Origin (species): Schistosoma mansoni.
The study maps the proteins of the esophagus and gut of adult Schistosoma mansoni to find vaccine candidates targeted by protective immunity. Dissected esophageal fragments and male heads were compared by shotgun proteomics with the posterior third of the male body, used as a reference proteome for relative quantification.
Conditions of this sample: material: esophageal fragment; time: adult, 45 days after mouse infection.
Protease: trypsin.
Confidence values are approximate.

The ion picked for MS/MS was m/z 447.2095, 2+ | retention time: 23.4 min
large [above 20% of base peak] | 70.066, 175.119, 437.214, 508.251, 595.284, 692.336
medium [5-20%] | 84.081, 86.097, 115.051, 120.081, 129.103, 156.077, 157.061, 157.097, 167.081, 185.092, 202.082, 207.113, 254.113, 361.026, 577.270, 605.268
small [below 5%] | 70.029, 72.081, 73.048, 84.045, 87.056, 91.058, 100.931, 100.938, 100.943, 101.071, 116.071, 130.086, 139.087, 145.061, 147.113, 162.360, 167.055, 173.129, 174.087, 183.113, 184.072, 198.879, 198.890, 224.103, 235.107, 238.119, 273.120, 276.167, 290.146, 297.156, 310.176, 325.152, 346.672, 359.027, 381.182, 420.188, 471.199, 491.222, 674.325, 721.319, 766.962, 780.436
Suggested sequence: GGSPSAFDR
Certainty: 0.99
Backbone bonds with an ion: 7 of 8; Observed mass: 892.404 Da
Matched peaks: 175.119 (y(1)), 290.146 (y(2)), 437.214 (y(3)), 508.251 (y(4)), 595.284 (y(5)), 692.336 (y(6)), 346.672 (y(6)++), 115.051 (b(2)), 202.082 (b(3)), 273.120 (y(2)-NH3), 420.188 (y(3)-NH3), 491.222 (y(4)-NH3), 577.270 (y(5)-H2O), 674.325 (y(6)-H2O), 381.182 (y(7)-H2O++), 184.072 (b(3)-H2O), 87.056 (a(2)), 174.087 (a(3)), 145.061 (internal GS), 157.097 (internal SP-CO), 167.081 (internal SP-H2O), 185.092 (internal SP), 70.066 (imm. P), 120.081 (imm. F)